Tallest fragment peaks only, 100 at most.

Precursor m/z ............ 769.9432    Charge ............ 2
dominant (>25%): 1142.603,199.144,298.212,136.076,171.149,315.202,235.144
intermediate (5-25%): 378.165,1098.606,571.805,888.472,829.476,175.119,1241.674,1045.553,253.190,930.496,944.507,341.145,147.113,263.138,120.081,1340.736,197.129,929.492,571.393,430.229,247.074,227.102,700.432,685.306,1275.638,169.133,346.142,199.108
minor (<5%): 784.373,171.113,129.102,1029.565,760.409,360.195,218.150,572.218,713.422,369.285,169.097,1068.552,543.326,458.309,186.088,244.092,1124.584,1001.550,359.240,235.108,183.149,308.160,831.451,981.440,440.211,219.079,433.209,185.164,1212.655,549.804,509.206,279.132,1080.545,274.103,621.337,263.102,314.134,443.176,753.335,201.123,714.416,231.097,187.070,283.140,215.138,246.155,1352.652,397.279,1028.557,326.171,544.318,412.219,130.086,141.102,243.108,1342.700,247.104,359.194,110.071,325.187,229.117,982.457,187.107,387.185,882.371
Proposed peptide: VVVVPTDEEIVIAR, 0.99
Molecular formula: C69H119N17O22 | Theoretical neutral mass: 1537.8716 Da | Matched intensity: 52% | Bond coverage: 12 of 13 | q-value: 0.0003 | Measured neutral mass: 1537.872 Da
Matched peaks:
| m/z | ion |
|---|---|
| 175.119 | y_1+ |
| 246.155 | y_2+ |
| 359.240 | y_3+ |
| 458.309 | y_4+ |
| 571.393 | y_5+ |
| 700.432 | y_6+ |
| 829.476 | y_7+ |
| 944.507 | y_8+ |
| 1045.553 | y_9+ |
| 1142.603 | y_10+ |
| 571.805 | y_10++ |
| 1241.674 | y_11+ |
| 621.337 | y_11++ |
| 1340.736 | y_12+ |
| 199.144 | b_2+ |
| 298.212 | b_3+ |
| 397.279 | b_4+ |
| 1124.584 | y_10-H2O+ |
| 171.149 | a_2+ |
| 369.285 | a_4+ |
| 169.133 | internal VP-CO |
| 171.113 | internal PT-CO |
| 197.129 | internal VP |
| 199.108 | internal PT |
| 314.134 | internal PTD |
| 443.176 | internal PTDE |
| 572.218 | internal PTDEE |
| 685.306 | internal PTDEEI |

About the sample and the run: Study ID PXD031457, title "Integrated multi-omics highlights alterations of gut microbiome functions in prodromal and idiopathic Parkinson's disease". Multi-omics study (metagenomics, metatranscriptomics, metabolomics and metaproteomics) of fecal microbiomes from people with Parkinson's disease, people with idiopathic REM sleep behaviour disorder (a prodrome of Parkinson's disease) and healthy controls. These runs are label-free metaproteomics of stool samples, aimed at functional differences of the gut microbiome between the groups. Protein digestion was performed with trypsin. Which instrument? Q Exactive HF.